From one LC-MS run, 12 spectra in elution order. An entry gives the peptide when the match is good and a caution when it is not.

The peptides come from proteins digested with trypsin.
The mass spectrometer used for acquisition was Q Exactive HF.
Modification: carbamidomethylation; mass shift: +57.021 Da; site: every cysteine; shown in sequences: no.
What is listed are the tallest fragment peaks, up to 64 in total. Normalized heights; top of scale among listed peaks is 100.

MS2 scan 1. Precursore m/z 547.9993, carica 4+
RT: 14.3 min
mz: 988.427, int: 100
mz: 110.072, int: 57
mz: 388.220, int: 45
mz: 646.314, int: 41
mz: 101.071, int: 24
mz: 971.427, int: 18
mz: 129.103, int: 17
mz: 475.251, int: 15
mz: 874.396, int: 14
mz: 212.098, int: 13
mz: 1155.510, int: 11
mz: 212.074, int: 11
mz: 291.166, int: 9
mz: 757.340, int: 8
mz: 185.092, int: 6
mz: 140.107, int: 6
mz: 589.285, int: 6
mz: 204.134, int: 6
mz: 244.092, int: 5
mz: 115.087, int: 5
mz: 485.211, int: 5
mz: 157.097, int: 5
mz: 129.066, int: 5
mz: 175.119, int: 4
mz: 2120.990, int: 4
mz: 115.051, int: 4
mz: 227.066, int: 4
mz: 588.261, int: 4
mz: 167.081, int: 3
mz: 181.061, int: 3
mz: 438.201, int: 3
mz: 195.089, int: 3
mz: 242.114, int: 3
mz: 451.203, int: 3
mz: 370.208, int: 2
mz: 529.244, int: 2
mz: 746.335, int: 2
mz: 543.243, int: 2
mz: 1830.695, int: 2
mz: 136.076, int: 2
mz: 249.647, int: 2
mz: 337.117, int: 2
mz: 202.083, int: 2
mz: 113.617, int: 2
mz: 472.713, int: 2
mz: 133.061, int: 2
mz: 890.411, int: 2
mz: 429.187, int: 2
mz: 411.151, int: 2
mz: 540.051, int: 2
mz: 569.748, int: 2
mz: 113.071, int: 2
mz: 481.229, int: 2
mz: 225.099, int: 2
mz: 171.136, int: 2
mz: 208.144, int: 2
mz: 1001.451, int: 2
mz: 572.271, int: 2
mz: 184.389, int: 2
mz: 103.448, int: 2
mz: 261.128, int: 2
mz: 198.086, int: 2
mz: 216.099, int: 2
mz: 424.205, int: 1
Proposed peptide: GGQAHHGTQNPSQDQGNSPSGK [99%]
Precursor error: +1.8 ppm; Order not fixed by the main ion series: Q3-H5, G7-T8, S12-Q15, G21-K22
Explained peaks: 204.13: y2 | 291.17: y3 | 388.22: y4 | 475.25: y5 | 589.29: y6 | 646.31: y7 | 115.05: b2 | 451.20: b5 | 588.26: b6 | 746.34: b8 | 874.40: b9 | 988.43: b10 | 543.24: b11++ | 129.10: y1-H2O | 370.21: y4-H2O | 572.27: y6-NH3 | 757.34: y8-NH3 | 225.10: b3-H2O | 429.19: b9-NH3++ | 971.43: b10-NH3 | 1155.51: b12-NH3 | 157.10: internal PS-CO | 167.08: internal PS-H2O | 185.09: internal PS | 195.09: internal HG | 198.09: internal SQ-H2O | 202.08: internal NS | 216.10: internal SQ | 242.11: internal PSG | 244.09: internal QD | 101.07: imm Q | 110.07: imm H

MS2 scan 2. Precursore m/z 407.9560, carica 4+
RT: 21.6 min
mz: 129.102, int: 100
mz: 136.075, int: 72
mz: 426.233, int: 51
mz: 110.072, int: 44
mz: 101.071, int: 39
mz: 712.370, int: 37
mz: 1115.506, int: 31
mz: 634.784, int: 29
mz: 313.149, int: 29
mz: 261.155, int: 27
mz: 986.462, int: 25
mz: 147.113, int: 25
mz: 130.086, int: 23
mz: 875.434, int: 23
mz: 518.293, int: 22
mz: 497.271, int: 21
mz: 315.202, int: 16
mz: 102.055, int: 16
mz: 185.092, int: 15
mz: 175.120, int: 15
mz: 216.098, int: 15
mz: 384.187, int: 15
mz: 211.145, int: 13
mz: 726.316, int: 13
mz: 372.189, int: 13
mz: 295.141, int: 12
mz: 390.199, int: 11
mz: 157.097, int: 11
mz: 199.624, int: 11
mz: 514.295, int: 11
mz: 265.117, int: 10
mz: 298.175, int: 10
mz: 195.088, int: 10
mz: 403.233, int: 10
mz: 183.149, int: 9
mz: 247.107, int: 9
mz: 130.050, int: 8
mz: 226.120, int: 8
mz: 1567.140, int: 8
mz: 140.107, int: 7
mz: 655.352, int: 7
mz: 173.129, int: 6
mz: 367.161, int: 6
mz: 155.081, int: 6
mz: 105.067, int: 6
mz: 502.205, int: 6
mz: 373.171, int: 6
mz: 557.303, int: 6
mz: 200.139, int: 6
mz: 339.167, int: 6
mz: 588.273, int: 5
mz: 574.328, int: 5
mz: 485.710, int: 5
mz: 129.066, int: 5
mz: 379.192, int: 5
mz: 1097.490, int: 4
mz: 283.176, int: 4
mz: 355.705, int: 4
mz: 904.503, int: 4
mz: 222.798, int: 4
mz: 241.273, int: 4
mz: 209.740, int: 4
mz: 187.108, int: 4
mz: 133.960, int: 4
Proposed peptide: IPSQAQEYGHKENK [99%]
Precursor error: -0.3 ppm; Order not fixed by the main ion series: I1-P2, Q6-E7
Explained peaks: 147.11: y1 | 261.16: y2 | 390.20: y3 | 518.29: y4 | 655.35: y5 | 712.37: y6 | 875.43: y7 | 211.15: b2 | 298.18: b3 | 426.23: b4 | 497.27: b5 | 129.10: y1-H2O | 130.09: y1-NH3 | 372.19: y3-H2O | 373.17: y3-NH3 | 986.46: y8-H2O | 1115.51: y9-NH3 | 183.15: a2 | 157.10: internal PS-CO | 185.09: internal PS | 195.09: internal GH | 216.10: internal SQ | 295.14: internal PSQ-H2O | 313.15: internal PSQ | 384.19: internal PSQA | 101.07: imm Q | 102.06: imm E | 110.07: imm H | 136.08: imm Y

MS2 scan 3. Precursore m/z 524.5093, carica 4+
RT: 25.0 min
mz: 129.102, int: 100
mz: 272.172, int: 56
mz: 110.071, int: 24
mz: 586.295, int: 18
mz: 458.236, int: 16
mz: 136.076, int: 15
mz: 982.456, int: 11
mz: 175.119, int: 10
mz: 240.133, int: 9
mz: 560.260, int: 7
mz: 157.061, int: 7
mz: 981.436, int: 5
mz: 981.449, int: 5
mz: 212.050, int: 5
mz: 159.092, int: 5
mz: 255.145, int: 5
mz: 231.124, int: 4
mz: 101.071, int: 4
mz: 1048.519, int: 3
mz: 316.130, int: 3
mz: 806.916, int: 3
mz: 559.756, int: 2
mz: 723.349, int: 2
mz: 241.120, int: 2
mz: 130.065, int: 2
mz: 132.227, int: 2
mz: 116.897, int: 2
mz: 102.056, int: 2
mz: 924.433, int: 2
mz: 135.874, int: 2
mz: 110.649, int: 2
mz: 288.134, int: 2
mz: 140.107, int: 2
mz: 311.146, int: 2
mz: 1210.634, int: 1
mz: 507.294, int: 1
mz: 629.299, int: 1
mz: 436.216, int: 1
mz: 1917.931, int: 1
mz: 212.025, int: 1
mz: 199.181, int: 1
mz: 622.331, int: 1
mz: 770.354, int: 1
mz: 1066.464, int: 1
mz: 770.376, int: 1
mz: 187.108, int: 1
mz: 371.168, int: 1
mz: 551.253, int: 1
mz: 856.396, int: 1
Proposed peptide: IKEWYEKHGNSHQGEPR [98%]
Precursor error: +2.4 ppm; Order not fixed by the main ion series: I1-K7, N10-S11, G14-E15
Explained peaks: 175.12: y1 | 272.17: y2 | 458.24: y4 | 586.30: y5 | 723.35: y6 | 924.43: y8 | 981.45: y9 | 559.76: y10++ | 255.15: y2-NH3 | 982.46: y16-H2O++ | 288.13: internal EW-CO | 316.13: internal EW | 101.07: imm Q | 102.06: imm E | 110.07: imm H | 136.08: imm Y | 159.09: imm W

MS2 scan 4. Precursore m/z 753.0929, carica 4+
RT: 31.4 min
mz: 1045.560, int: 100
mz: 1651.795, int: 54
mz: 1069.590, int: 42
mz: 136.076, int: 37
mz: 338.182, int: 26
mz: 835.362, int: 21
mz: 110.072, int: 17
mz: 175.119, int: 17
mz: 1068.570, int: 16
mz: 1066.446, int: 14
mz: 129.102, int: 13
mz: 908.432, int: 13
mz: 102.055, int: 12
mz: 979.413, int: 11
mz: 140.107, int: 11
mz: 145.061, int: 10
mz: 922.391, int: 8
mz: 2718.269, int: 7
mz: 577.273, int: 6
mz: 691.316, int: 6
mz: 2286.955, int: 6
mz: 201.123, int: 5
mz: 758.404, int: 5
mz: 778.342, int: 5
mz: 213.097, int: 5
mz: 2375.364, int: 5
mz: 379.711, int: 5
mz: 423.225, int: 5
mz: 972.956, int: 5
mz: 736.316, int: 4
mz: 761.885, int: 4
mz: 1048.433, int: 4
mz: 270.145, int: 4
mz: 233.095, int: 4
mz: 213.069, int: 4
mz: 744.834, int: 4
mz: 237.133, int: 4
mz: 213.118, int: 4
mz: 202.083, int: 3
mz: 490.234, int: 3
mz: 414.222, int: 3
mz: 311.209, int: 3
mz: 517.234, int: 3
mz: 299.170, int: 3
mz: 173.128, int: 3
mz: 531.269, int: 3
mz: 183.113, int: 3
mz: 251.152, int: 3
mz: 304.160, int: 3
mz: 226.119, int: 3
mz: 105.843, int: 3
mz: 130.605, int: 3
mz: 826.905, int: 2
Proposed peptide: INKSHISPSRESGEEYESGSGSNSWER [90%]
Precursor error: -2.4 ppm; Order not fixed by the main ion series: I1-E14, Y16-E17
Explained peaks: 175.12: y1 | 304.16: y2 | 490.23: y3 | 577.27: y4 | 691.32: y5 | 778.34: y6 | 835.36: y7 | 922.39: y8 | 979.41: y9 | 1066.45: y10 | 761.89: b14++ | 1651.80: b15 | 1048.43: y10-H2O | 202.08: internal GSG | 338.18: internal SHI | 102.06: imm E | 110.07: imm H | 136.08: imm Y

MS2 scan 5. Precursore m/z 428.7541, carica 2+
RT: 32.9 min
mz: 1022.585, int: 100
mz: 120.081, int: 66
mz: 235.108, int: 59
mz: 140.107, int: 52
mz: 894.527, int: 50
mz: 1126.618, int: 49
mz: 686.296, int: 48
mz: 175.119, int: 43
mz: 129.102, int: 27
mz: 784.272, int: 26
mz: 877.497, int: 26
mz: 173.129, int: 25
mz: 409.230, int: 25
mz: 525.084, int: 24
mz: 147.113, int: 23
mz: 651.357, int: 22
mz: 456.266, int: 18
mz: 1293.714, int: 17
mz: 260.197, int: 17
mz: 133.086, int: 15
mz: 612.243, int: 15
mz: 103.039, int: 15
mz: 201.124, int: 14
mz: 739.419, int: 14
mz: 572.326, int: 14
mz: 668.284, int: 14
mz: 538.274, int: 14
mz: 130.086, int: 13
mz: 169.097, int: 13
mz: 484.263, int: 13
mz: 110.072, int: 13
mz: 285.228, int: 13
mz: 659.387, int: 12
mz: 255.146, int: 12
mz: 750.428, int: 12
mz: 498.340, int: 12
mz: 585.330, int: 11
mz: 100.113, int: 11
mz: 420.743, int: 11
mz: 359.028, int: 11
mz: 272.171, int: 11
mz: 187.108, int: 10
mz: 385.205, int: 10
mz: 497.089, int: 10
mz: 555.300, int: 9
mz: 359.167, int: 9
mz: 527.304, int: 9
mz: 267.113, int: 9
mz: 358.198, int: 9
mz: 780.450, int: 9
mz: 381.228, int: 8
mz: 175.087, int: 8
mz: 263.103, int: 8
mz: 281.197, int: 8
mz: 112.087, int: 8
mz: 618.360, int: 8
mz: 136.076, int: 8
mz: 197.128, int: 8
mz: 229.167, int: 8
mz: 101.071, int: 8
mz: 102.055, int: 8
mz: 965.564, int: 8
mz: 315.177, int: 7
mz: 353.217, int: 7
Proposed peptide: RSDLLPR [80%]
Explained peaks: 175.12: y1 | 272.17: y2 | 498.34: y4 | 359.17: b3 | 585.33: b5 | 255.15: y2-NH3 | 112.09: imm R-NH3

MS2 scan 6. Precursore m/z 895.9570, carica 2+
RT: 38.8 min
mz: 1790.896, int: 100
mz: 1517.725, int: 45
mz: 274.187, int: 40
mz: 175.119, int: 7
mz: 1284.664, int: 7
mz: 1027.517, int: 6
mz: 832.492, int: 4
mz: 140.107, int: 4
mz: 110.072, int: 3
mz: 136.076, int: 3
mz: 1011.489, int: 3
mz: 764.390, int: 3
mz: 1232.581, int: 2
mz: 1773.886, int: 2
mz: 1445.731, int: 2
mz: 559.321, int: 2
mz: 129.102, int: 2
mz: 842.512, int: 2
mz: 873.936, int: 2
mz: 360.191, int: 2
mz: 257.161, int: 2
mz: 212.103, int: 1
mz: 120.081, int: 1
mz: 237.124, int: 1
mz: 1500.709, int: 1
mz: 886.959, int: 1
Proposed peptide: YTLETRPNQEGIDVR [90%]
Precursor error: +2.0 ppm; Order not fixed by the main ion series: Y1-E4, T5-R6, P7-E10, G11-D13
Explained peaks: 175.12: y1 | 274.19: y2 | 559.32: y5 | 1027.52: y9 | 1284.66: y11 | 764.39: b6 | 1232.58: b10 | 1517.73: b13 | 257.16: y2-NH3 | 360.19: b3-H2O | 1500.71: b13-NH3 | 237.12: a2 | 1790.90: p | 212.10: internal PN | 136.08: imm Y

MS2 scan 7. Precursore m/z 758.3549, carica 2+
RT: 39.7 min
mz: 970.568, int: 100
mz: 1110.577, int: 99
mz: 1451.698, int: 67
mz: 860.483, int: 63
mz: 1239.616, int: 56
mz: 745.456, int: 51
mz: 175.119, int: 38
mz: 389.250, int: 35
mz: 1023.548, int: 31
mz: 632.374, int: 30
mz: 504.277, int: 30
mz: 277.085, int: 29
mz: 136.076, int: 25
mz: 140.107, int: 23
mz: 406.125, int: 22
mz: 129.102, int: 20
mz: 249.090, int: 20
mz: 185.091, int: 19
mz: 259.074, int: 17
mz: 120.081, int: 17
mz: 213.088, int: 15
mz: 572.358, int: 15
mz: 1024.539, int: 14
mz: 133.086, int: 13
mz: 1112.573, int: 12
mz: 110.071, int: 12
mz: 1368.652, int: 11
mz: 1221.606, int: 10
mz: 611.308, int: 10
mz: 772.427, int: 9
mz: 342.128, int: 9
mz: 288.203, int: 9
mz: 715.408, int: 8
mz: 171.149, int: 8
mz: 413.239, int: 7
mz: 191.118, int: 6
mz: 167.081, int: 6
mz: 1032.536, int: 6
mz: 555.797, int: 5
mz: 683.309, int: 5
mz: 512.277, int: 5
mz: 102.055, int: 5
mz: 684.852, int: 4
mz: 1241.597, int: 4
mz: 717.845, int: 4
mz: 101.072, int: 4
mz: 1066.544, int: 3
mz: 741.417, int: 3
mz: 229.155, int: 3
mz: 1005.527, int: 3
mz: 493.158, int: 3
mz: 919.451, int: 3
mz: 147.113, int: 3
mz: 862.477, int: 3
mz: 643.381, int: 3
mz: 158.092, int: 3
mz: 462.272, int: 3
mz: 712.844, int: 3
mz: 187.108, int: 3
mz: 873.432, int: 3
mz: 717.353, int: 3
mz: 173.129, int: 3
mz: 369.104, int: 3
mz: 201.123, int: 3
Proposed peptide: M(+15.99)EESYDLKDTLR [99%]
Precursor error: +2.0 ppm; Order not fixed by the main ion series: none
Explained peaks: 175.12: y1 | 288.20: y2 | 389.25: y3 | 504.28: y4 | 632.37: y5 | 745.46: y6 | 860.48: y7 | 1023.55: y8 | 512.28: y8++ | 1110.58: y9 | 555.80: y9++ | 1239.62: y10 | 1368.65: y11 | 277.09: b2 | 406.13: b3 | 493.16: b4 | 158.09: y1-NH3 | 1005.53: y8-H2O | 1221.61: y10-H2O | 611.31: y10-H2O++ | 213.09: b2-CH4SO | 259.07: b2-H2O | 342.13: b3-CH4SO | 249.09: a2 | 102.06: imm E | 136.08: imm Y

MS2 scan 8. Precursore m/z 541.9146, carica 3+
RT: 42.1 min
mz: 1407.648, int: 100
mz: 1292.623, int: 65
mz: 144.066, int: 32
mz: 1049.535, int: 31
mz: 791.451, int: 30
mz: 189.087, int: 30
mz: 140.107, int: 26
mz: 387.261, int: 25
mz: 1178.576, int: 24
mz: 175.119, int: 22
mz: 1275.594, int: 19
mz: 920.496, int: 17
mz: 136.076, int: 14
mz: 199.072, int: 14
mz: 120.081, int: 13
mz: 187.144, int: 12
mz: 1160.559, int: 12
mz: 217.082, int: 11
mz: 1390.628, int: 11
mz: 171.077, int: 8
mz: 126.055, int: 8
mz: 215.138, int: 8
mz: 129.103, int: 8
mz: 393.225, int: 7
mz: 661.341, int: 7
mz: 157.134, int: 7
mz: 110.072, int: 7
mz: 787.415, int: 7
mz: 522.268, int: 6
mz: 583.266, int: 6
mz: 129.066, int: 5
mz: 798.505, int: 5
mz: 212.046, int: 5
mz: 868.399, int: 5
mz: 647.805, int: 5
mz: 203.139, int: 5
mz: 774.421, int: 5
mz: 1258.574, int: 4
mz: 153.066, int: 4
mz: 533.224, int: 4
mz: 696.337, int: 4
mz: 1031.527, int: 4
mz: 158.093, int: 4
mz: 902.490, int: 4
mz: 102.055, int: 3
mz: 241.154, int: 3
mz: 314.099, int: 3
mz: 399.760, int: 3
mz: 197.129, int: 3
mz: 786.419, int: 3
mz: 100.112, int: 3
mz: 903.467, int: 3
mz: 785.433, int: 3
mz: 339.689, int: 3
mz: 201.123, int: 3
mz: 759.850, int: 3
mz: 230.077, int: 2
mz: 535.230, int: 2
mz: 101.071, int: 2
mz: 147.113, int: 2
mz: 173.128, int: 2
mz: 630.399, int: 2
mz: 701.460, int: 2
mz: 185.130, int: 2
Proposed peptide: DTDNEEEIREAFR [99%]
Precursor error: +2.9 ppm; Order not fixed by the main ion series: D1-T2, A11-F12
Explained peaks: 175.12: y1 | 393.23: y3 | 522.27: y4 | 339.69: y5++ | 791.45: y6 | 920.50: y7 | 1049.54: y8 | 1178.58: y9 | 1292.62: y10 | 1407.65: y11 | 217.08: b2 | 158.09: y1-NH3 | 661.34: y5-NH3 | 774.42: y6-NH3 | 902.49: y7-H2O | 903.47: y7-NH3 | 1031.53: y8-H2O | 1275.59: y10-NH3 | 1390.63: y11-NH3 | 199.07: b2-H2O | 314.10: b3-H2O | 189.09: a2 | 230.08: internal DN | 102.06: imm E | 120.08: imm F

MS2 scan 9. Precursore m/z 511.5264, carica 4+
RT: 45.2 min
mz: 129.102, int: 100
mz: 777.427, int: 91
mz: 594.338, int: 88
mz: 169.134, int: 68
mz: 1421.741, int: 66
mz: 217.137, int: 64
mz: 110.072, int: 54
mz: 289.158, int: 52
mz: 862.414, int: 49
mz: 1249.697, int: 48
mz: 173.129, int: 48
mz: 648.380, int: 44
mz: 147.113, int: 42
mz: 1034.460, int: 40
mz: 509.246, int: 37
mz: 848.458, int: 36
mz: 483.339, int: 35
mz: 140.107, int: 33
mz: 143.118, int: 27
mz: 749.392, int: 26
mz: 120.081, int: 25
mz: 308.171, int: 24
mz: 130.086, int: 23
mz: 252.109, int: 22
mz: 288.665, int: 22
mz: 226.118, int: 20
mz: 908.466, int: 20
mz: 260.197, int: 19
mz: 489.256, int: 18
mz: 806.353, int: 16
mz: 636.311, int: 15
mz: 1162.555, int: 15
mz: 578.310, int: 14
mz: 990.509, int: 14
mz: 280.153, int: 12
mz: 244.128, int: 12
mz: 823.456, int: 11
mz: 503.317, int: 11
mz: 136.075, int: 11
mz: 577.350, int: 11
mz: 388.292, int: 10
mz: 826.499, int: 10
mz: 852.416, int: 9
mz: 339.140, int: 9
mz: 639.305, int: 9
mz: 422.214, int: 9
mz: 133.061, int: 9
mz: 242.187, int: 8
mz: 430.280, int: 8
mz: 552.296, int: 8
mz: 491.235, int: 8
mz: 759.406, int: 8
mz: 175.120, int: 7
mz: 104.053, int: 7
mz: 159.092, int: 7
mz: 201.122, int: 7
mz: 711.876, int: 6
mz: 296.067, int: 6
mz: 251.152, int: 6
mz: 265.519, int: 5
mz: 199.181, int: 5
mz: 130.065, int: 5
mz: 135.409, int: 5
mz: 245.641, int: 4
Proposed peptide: GIHNSIGDYRWQLDKIK [99%]
Precursor error: +3.3 ppm; Order not fixed by the main ion series: G1-H3, G7-D8, Y9-L13
Explained peaks: 147.11: y1 | 260.20: y2 | 388.29: y3 | 503.32: y4 | 1249.70: y9 | 1421.74: y11 | 308.17: b3 | 422.21: b4 | 509.25: b5 | 129.10: y1-H2O | 130.09: y1-NH3 | 242.19: y2-H2O | 759.41: y12-NH3++ | 491.24: b5-H2O | 143.12: a2 | 339.14: internal HNS | 110.07: imm H | 136.08: imm Y | 159.09: imm W

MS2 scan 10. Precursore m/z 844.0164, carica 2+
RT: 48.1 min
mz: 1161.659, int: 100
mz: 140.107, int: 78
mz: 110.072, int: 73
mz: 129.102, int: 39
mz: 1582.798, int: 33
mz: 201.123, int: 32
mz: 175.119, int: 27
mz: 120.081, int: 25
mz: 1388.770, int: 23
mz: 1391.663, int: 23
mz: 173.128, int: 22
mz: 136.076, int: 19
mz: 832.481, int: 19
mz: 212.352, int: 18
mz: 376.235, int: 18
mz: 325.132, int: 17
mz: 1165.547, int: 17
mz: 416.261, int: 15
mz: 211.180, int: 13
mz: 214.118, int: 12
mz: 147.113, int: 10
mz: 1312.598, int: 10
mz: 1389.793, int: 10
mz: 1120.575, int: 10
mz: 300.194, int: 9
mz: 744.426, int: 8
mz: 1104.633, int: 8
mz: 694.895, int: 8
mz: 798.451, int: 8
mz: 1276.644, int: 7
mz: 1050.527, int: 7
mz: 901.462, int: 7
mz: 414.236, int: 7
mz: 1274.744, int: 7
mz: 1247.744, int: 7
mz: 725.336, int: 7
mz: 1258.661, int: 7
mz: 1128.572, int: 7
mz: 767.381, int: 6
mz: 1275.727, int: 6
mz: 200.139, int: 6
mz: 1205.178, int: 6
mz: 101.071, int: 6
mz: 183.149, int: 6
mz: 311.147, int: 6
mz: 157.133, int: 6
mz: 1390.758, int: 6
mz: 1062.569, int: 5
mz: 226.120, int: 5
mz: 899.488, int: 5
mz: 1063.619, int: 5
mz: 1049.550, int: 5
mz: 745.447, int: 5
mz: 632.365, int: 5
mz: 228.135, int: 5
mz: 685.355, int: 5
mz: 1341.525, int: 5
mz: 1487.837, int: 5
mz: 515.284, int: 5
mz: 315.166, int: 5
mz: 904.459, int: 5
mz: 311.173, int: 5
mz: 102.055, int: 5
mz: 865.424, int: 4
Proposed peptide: not identified
Part of the spectrum fits: SLVNLGGSKSISISVAR, charge 2, m/z 844.49; its peaks: 175.12: y1 | 201.12: b2 | 300.19: b3 | 414.24: b4 | 1104.63: y11 | 1161.66: y12 | 1274.74: y13

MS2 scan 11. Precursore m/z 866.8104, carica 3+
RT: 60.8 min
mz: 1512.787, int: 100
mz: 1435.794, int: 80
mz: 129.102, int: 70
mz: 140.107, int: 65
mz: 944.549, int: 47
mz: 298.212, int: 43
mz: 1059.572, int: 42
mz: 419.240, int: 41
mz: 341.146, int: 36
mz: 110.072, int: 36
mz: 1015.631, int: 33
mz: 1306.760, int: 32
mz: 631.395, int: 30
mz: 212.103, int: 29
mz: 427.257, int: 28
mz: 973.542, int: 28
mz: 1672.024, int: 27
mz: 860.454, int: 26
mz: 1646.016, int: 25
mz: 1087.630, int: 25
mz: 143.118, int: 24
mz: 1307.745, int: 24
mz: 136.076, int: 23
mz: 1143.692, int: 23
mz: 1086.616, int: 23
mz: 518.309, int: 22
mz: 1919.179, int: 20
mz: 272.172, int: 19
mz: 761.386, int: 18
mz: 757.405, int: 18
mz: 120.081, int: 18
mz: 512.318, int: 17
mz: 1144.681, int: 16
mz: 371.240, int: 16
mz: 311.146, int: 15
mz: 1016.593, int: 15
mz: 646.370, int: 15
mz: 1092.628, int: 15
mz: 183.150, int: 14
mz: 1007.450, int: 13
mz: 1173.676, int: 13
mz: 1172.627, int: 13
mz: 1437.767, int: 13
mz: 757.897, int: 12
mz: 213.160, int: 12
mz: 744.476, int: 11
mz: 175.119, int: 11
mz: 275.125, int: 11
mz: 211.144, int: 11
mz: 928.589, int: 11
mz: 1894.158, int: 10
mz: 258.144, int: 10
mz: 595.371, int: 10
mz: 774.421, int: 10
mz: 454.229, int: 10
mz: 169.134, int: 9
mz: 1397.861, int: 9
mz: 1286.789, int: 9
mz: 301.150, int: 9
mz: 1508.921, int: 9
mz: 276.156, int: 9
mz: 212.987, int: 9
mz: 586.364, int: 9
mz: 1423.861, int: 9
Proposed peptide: GKDLSM(+15.99)IVLLPNEIDGLQKLEEK [90%]
Precursor error: +4.1 ppm; Order not fixed by the main ion series: G1-D3, L4-I7, P11-I14, G16-L17, K19-E21, E22-K23
Explained peaks: 276.16: y2 | 646.37: y5 | 774.42: y6 | 944.55: y8 | 1059.57: y9 | 1512.79: y13 | 301.15: b3 | 761.39: b7 | 860.45: b8 | 973.54: b9 | 1086.62: b10 | 129.10: y1-H2O | 258.14: y2-H2O | 757.41: y6-NH3 | 341.15: internal PNE | 454.23: internal LPNE

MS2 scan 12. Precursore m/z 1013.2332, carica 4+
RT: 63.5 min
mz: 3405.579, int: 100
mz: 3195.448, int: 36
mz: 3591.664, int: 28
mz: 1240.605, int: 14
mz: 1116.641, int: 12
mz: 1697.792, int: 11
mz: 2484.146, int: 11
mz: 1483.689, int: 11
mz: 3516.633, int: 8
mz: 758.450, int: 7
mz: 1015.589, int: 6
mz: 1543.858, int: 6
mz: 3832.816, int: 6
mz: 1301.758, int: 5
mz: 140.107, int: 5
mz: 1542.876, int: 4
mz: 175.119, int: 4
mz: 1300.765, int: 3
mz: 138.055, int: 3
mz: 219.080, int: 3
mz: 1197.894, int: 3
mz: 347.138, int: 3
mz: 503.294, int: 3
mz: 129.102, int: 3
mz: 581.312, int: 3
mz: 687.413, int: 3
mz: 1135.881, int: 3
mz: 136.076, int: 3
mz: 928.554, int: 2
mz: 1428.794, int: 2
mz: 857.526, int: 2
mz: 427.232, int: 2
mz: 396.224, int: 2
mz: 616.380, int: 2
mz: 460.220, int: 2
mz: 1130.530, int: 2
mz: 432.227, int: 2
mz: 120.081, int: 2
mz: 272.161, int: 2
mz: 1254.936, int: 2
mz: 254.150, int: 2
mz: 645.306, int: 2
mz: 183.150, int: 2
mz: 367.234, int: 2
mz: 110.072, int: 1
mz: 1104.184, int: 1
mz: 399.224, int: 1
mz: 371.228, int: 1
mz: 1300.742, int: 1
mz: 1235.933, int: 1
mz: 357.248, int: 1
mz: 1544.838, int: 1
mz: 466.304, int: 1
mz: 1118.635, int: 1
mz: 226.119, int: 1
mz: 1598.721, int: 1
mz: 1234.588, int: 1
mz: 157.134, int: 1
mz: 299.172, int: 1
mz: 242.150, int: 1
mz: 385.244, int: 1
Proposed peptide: AM(+15.99)AGLGQPLPQEELDAMIREADVDQDGRVNYEEFAR [90%]
Precursor error: +3.5 ppm; Order not fixed by the main ion series: A1-M2, A3-G4, G6-Q7, P8-L9, P10-D15, A16-D22, Q25-D26, G27-A35
Explained peaks: 175.12: y1 | 1240.61: y10 | 1483.69: y12 | 1598.72: y13 | 1697.79: y14 | 2484.15: y21 | 3195.45: y27 | 3405.58: y29 | 1135.88: y29+++ | 219.08: b2 | 347.14: b4 | 460.22: b5 | 645.31: b7 | 3516.63: y30-NH3 | 226.12: b3-CH4SO | 396.22: b5-CH4SO | 432.23: a5 | 242.15: internal AGL | 299.17: internal LGQ | 120.08: imm F | 136.08: imm Y